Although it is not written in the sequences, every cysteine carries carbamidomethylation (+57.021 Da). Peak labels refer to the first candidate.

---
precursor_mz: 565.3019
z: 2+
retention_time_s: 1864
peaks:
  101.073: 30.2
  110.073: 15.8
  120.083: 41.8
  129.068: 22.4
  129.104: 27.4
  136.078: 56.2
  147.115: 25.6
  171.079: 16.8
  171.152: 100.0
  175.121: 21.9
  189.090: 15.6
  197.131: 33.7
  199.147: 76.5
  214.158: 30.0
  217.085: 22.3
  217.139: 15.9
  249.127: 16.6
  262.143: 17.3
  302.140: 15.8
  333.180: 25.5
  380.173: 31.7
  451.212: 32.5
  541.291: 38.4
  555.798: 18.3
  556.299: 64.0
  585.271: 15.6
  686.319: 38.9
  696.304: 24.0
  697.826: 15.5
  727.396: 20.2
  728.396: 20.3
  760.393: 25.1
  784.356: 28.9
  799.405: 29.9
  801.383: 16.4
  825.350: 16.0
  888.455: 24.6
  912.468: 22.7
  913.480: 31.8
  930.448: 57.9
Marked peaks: 147.115 y1+, 262.143 y2+, 333.180 y3+, 760.393 y7+, 888.455 y8+, 129.104 y1-H2O+, 101.073 a1+, 214.158 a2+, 556.299 p-H2O++
Call: QLQDQALADK (low); else QIQDQALADK (very low)
Probable co-eluting peptide: VVMLTGDHEK [z=2] - 199.147 b2+, 585.271 y5+, 686.319 y6+, 799.405 y7+, 930.448 y8+

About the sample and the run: Recorded for this sample: material: bacterial cells; medium: meat simulation medium; time: exponential growth phase. Protease used: trypsin. Measured on Q Exactive HF-X (HCD).